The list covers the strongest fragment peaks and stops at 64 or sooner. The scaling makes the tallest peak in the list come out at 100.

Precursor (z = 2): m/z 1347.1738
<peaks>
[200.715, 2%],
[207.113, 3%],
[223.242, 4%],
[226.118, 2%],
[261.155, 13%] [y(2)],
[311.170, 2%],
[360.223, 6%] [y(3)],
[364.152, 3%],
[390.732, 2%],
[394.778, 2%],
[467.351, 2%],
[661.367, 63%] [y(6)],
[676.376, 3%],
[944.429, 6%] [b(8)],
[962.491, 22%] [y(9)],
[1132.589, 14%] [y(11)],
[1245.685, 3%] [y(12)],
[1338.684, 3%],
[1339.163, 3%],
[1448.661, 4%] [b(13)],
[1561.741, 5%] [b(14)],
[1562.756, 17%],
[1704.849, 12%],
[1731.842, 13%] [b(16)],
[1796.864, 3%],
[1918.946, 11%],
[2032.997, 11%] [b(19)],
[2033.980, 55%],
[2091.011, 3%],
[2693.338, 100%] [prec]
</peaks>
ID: DSLDELRDYGANVLGISVDGPFVNK - fairly confident
Modified residues: none | Chemical formula: C118H185N31O41 | Theoretical neutral mass: 2692.3344 Da | Share of listed intensity explained: 66% | Cleavages seen: 7 of 24 | Protein match: Alkyl hydroperoxide reductase (NVIE_013750, A0A060HG58) | Taxon: Nitrososphaera viennensis | Measured neutral mass: 2692.333 Da

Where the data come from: The analysed material came from Nitrososphaera viennensis EN76. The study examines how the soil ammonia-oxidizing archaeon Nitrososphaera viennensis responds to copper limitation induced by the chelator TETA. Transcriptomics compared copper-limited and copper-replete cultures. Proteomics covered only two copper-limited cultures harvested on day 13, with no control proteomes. Experimental condition: strain: EN76; material: cells; treatment: copper limitation (TETA chelator); time: 13 days; extract: TRIzol protein extract. The peptides come from proteins digested with trypsin. The measurements were made on Q Exactive Plus. The peak lists were processed by MaxQuant, which moves fragments of known charge to their 1+ m/z.